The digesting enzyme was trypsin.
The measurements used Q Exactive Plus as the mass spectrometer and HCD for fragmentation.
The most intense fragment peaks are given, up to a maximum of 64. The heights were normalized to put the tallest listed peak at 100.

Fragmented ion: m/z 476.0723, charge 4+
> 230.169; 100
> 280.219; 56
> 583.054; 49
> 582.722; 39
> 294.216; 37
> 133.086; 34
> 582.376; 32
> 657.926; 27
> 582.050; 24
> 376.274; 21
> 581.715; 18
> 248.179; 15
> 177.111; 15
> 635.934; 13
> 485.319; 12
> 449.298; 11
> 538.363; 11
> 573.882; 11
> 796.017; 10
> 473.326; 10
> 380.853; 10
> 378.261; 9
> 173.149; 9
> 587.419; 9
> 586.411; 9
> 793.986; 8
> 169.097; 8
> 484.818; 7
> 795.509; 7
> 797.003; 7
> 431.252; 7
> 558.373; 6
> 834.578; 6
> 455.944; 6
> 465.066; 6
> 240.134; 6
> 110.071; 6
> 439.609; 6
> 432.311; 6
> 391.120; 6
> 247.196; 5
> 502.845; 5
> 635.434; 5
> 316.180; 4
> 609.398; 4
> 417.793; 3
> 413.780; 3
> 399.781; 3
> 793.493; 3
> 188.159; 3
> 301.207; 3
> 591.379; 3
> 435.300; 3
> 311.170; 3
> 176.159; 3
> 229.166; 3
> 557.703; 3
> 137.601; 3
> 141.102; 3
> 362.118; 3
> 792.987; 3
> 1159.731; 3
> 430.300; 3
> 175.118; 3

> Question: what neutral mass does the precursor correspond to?
Mass (neutral) 1900.260 Da, computed as (m/z − 1.00728) × 4.

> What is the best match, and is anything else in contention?
(+229.16)-K(+229.16)PAAAAVTK(+229.16)K(+229.16)
Confidence: 0.99
Close rivals: -

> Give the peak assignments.
tag ion 230.169
b1(2+) 294.216
y9(2+) 657.926
y1 376.274
b5(2+) 449.298
y6(2+) 538.363
y7(2+) 573.882
b3(2+) 378.261
b6(2+) 484.818
y3 834.578
int(PAA) 240.134
y5(2+) 502.845
y8(2+) 609.398
y3(2+) 417.793
b4(2+) 413.780
int(PAAA) 311.170

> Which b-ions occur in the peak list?
b1, b3, b4, b5 and b6.

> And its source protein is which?
Histone H1.2 (H1-2, P15864), residues 160 to 169.